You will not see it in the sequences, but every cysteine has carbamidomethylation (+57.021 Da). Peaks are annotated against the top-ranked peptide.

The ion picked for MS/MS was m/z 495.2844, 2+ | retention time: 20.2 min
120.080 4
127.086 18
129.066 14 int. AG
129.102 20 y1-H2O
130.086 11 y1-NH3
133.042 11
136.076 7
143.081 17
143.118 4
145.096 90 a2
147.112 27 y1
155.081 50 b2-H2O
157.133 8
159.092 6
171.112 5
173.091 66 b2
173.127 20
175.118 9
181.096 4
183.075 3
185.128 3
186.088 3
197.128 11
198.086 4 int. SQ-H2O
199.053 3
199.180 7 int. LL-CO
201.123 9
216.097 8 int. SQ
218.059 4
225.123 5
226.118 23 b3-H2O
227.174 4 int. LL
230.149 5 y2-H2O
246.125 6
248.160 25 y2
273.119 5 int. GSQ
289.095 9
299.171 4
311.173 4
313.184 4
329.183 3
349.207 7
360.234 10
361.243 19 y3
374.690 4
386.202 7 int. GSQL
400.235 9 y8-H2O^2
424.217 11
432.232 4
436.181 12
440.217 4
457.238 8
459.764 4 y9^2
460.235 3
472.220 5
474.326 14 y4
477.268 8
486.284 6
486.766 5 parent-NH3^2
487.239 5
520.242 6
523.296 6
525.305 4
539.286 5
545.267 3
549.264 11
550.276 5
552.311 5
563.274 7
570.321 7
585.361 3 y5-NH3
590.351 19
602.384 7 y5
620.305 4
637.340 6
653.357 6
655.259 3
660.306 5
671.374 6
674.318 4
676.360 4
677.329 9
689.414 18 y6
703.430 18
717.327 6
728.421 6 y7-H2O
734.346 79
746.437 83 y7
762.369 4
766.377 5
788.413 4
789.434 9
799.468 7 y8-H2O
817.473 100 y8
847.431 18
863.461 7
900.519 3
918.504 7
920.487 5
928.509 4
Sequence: ATAGSQLLTK
How sure: almost certain, 99%
Elemental formula: C42H76N12O15 | Precursor error: -1.1 ppm | Matched intensity: 53% | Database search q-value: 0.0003 | Protein: NOmpA Homolog (Drosophila nompA: no mechanoreceptor potential A) (noah-1, Q8T3B7) | Order taken from the database: none

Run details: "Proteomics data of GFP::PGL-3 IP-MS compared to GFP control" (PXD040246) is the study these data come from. The sample derives from Caenorhabditis elegans. Recorded for this sample: material: embryos; treatment: heat stress (26 °C); extract: GFP-Trap immunoprecipitation. Digestion of the proteins employed trypsin. Which instrument and fragmentation? Orbitrap Exploris 480 and HCD.